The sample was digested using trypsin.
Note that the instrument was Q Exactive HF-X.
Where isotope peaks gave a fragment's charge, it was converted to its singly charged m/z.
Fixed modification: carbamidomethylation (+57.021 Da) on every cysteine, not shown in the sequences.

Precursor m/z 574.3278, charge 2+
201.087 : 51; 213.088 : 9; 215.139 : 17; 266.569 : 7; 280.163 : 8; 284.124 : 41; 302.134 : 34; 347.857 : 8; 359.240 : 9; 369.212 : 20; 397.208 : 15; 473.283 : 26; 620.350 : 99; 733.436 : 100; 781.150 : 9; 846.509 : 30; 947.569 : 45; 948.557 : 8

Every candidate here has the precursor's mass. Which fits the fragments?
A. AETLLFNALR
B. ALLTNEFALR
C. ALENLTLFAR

(A)
b and y ions matched in the spectrum: 7 for A, 1 for B and 0 for C.

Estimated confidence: firm
Fragment assignments: 359.240 y3+ +ALR; 473.283 y4+ +N; 620.350 y5+ +F; 733.436 y6+ +L; 947.569 y8+ +TL; 201.087 b2+ +AE; 302.134 b3+ +T; 284.124 b3-H2O+; 397.208 b4-H2O+; 215.139 internal-TL